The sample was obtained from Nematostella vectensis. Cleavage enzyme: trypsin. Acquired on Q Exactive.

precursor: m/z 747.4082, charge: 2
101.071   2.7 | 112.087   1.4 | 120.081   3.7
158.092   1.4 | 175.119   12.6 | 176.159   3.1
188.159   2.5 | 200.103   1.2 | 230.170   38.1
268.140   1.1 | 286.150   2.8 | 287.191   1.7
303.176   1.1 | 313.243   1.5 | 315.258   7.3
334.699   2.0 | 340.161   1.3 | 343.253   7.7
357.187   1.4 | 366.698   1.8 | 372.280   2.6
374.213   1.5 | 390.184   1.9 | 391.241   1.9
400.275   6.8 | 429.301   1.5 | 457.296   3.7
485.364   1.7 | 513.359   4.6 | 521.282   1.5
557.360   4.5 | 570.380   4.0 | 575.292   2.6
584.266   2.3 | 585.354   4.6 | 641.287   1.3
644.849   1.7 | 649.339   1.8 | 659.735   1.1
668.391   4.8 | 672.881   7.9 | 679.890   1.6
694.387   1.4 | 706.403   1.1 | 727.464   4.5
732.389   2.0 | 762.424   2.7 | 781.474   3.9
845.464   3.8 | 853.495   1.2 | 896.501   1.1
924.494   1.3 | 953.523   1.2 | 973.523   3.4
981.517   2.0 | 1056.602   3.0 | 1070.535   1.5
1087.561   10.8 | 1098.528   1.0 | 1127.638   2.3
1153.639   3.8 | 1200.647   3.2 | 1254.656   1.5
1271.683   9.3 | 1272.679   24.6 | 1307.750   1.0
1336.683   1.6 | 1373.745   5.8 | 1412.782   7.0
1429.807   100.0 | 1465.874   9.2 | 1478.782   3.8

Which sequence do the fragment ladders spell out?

Precursor (2+) at m/z 747.4082: neutral mass 1492.802 Da.

y series, reading in from the C-terminus, initial value water plus a proton (19.018):
y1 175.119: +156.101 = R
y2 303.176: +128.057 = Q
y3 374.213: +71.037 = A
y4 521.282: +147.069 = F
y5 649.339: +128.057 = Q
y6 762.424: +113.085 = L/I
Step from the last y ion to MH+: 731.39 = a gap of unknown composition

In the b series, reading runs from the N-terminus and begins at a proton (1.007):
b1 343.253: +342.246 = L/I with the terminal +229.16
b2 457.296: +114.043 = N
b3 585.354: +128.058 = Q
b4 732.389: +147.035 = M(+15.99)
b6 973.523: +241.134 = a gap (could be L/I + Q, in either order)

The matched sequence, (tmt)-INQM(ox)IQFAQR, has a theoretical mass of 1492.802 Da. The masses do not tell L from I, so that choice is not read from the ladders.

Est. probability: 0.99
Assigned peaks: 175.119 y1+, 303.176 y2+, 374.213 y3+, 521.282 y4+, 649.339 y5+, 762.424 y6+, 343.253 b1+, 457.296 b2+, 585.354 b3+, 732.389 b4+, 973.523 b6+, 158.092 y1-NH3+, 286.150 y2-NH3+, 357.187 y3-NH3+, 845.464 y7-CH4SO+, 1087.561 y9-CH4SO+, 668.391 b4-CH4SO+, 781.474 b5-CH4SO+, 1056.602 b7-CH4SO+, 1127.638 b8-CH4SO+, 315.258 a1+, 429.301 a2+, 557.360 a3+, 101.071 imm. Q, 112.087 imm. R-NH3, 120.081 imm. F, 230.170 tag ion